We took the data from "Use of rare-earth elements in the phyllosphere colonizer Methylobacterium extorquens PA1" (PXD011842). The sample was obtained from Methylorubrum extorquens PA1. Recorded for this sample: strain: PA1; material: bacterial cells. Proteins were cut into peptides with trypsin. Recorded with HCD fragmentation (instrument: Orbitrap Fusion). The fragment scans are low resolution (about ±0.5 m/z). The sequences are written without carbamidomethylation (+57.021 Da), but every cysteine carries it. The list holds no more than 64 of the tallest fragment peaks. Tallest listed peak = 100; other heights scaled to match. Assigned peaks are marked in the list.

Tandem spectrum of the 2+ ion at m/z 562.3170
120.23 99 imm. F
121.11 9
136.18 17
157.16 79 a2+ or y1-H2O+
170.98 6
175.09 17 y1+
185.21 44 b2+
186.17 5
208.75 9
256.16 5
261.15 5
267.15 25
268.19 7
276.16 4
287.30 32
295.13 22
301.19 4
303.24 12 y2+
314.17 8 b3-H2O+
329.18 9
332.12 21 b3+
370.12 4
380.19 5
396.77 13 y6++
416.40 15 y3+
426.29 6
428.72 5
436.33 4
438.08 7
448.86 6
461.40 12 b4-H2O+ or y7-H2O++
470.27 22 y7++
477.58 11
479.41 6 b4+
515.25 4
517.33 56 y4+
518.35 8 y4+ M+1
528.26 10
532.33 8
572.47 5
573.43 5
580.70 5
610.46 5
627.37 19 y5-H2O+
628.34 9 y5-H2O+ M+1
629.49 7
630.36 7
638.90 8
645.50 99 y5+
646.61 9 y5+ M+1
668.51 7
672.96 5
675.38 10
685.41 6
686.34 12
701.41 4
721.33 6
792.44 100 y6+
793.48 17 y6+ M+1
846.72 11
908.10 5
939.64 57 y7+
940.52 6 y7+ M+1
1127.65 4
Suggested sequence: ALFFQTLQR
Confidence: 0.99
Formula: C53H82N14O13; Calculated mass: 1122.6186 Da; Precursor mass error: +0.8 ppm; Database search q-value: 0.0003; Measured neutral mass: 1122.619 Da; Residues the ladder does not order: A1-L2